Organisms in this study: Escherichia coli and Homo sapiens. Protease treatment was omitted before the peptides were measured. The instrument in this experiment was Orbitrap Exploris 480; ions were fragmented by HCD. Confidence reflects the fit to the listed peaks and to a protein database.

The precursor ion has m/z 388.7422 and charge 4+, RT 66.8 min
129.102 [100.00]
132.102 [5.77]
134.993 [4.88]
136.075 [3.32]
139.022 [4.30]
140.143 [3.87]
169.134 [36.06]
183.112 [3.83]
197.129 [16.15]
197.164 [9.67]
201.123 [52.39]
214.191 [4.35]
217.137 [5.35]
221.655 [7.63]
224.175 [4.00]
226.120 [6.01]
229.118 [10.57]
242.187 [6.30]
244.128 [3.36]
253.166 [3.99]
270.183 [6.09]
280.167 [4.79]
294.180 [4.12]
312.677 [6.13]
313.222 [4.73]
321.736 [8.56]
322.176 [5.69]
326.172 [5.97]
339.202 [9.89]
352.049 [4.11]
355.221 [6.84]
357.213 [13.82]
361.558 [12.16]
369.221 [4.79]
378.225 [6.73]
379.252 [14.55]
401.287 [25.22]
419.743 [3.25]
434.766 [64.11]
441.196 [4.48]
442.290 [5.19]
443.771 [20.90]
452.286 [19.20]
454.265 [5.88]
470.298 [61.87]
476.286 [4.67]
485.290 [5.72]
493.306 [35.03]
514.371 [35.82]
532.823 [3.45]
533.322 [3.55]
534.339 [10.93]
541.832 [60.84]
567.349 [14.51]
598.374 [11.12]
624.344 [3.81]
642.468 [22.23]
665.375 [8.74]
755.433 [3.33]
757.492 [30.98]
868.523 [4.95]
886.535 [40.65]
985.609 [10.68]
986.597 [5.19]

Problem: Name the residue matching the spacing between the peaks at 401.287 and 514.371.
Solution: Here the gap is 113.084, a match for leucine or isoleucine (L/I) with its residue mass of 113.084.

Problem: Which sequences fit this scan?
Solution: {"DLKLPVEDKIRII": 0.99}

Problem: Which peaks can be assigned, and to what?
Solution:
y1	132.102
int. PV-CO	169.134
int. PV	197.129
a2	201.123
int. LK-CO	214.191
b2	229.118
int. LK	242.187
int. DK	244.128
y6^3	253.166
y5-NH3^2	313.222
y5^2	321.736
int. PVE	326.172
b3-H2O	339.202
b3	357.213
y9^3	361.558
y6^2	379.252
y3	401.287
y7-H2O^2	434.766
int. PVED	441.196
y7^2	443.771
b4-H2O	452.286
b4	470.298
y8^2	493.306
y4	514.371
y9-H2O^2	532.823
y9-NH3^2	533.322
y9^2	541.832
b5	567.349
y10^2	598.374
y5	642.468
y6	757.492
y7-H2O	868.523
y7	886.535
y8	985.609

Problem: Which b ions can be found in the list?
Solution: b2, b3, b4 and b5.

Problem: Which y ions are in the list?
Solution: y1, y3, y4, y5, y6, y7, y8, y9 and y10.

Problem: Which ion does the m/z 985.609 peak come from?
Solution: m/z 985.609 is identified as y8, representing the last 8 residues (VEDKIRII), charge 1+.

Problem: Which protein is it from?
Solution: C-1-tetrahydrofolate synthase, cytoplasmic (MTHFD1, P11586, Homo sapiens), residues 817 to 829.